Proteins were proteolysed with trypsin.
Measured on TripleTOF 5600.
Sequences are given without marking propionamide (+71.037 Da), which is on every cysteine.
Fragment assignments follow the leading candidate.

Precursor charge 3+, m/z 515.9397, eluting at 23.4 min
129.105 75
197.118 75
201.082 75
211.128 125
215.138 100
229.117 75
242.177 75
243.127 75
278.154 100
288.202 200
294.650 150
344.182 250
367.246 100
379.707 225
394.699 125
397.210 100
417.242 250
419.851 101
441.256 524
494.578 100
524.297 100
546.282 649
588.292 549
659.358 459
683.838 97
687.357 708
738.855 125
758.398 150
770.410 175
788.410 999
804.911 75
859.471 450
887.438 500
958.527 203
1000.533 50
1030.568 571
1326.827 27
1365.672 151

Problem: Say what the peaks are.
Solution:
m/z 288.202: y2+ +LR
m/z 417.242: y3+ +E
m/z 546.282: y4+ +E
m/z 788.410: y6+ +EI
m/z 958.527: y8+ +VA
m/z 441.256: b4+
m/z 588.292: b5+ +M(ox)
m/z 294.650: b5++
m/z 687.357: b6+ +V
m/z 344.182: b6++
m/z 758.398: b7+ +A
m/z 379.707: b7++
m/z 887.438: b8+ +E
m/z 1000.533: b9+ +I
m/z 770.410: y6-H2O+
m/z 524.297: b5-CH4SO+

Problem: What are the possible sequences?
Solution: RNGLM(ox)VAEIEELR
Conf.: 99%
Alternative assignments: n/a

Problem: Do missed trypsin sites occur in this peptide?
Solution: The chain stayed uncut after R1, which makes 1.

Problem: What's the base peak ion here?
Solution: Identity of m/z 788.410: y6+ - the last 6 residues (EIEELR), charge 1+.

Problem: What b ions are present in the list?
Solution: b4, b5, b6, b7, b8 and b9.

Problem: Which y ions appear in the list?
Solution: y2, y3, y4, y6 and y8.